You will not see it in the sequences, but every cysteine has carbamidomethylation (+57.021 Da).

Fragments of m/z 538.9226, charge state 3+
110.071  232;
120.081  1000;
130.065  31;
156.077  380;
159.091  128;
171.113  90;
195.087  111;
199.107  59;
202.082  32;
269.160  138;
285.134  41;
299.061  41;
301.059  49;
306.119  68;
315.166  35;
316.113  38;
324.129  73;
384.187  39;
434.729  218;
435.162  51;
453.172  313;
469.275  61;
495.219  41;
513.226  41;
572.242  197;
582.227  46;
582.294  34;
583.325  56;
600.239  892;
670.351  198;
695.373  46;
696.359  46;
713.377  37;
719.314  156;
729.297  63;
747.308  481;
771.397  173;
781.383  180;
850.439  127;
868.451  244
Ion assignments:
Imm-F	120.08
b5	600.24
b6	747.31
y1	156.08
b4	453.17
y8	868.45
Imm-H	110.07
y8^2	434.73
y6	670.35
a5	572.24
y7	771.40
a6	719.31
y2	269.16
y8-18	850.44
b2	195.09
int. PT-28	171.11
b3	324.13
b3-18	306.12
b6-18	729.30
y4	469.28
int. PT	199.11
b4-18	435.16
b5-18	582.23
int. GEE	316.11
int. NSL	315.17
int. SN	202.08
Match: HGEEFFPTSNSLLH (confidence 99%)
Chemical formula: C73H103N19O23 | Monoisotopic mass: 1613.7474 Da | Precursor error: -0.9 ppm | Cleavages seen: 10 of 13 | Neutral mass: 1613.746 Da

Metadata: Sample species: Homo sapiens. Fragment ions were generated by HCD.